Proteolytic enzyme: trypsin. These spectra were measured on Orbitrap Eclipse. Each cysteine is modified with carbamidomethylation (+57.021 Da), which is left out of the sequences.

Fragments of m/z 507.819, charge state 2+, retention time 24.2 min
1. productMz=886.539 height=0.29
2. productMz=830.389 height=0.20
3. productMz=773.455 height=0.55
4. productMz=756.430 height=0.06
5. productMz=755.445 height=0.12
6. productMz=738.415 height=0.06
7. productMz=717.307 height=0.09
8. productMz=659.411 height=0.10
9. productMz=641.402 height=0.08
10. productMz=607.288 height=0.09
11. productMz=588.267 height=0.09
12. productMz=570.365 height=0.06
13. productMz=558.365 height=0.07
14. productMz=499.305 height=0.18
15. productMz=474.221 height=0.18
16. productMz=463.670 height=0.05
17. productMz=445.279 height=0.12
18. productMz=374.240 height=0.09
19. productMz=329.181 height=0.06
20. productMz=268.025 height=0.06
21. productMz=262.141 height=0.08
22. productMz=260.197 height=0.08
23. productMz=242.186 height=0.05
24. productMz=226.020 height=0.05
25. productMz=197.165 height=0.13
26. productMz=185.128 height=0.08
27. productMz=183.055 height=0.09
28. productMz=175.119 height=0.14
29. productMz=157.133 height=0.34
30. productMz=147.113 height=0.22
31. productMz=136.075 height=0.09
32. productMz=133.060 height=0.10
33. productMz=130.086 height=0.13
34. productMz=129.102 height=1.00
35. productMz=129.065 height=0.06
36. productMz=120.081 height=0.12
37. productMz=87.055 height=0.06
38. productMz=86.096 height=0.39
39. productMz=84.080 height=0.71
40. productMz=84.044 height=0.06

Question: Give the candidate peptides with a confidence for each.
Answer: KINTLANLK (confident)

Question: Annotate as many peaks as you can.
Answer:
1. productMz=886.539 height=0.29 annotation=y8
2. productMz=830.389 height=0.20 annotation=?
3. productMz=773.455 height=0.55 annotation=y7
4. productMz=756.430 height=0.06 annotation=y7-NH3
5. productMz=755.445 height=0.12 annotation=b7
6. productMz=738.415 height=0.06 annotation=b7-NH3
7. productMz=717.307 height=0.09 annotation=?
8. productMz=659.411 height=0.10 annotation=y6
9. productMz=641.402 height=0.08 annotation=b6
10. productMz=607.288 height=0.09 annotation=?
11. productMz=588.267 height=0.09 annotation=?
12. productMz=570.365 height=0.06 annotation=b5
13. productMz=558.365 height=0.07 annotation=y5
14. productMz=499.305 height=0.18 annotation=parent-NH3++
15. productMz=474.221 height=0.18 annotation=?
16. productMz=463.670 height=0.05 annotation=?
17. productMz=445.279 height=0.12 annotation=y4
18. productMz=374.240 height=0.09 annotation=y3
19. productMz=329.181 height=0.06 annotation=int. INT
20. productMz=268.025 height=0.06 annotation=?
21. productMz=262.141 height=0.08 annotation=?
22. productMz=260.197 height=0.08 annotation=y2
23. productMz=242.186 height=0.05 annotation=b2
24. productMz=226.020 height=0.05 annotation=?
25. productMz=197.165 height=0.13 annotation=?
26. productMz=185.128 height=0.08 annotation=int. LA
27. productMz=183.055 height=0.09 annotation=?
28. productMz=175.119 height=0.14 annotation=?
29. productMz=157.133 height=0.34 annotation=int. LA-CO
30. productMz=147.113 height=0.22 annotation=y1
31. productMz=136.075 height=0.09 annotation=?
32. productMz=133.060 height=0.10 annotation=?
33. productMz=130.086 height=0.13 annotation=y1-NH3
34. productMz=129.102 height=1.00 annotation=y1-H2O
35. productMz=129.065 height=0.06 annotation=?
36. productMz=120.081 height=0.12 annotation=?
37. productMz=87.055 height=0.06 annotation=imm N
38. productMz=86.096 height=0.39 annotation=imm L/I
39. productMz=84.080 height=0.71 annotation=imm K-NH3
40. productMz=84.044 height=0.06 annotation=?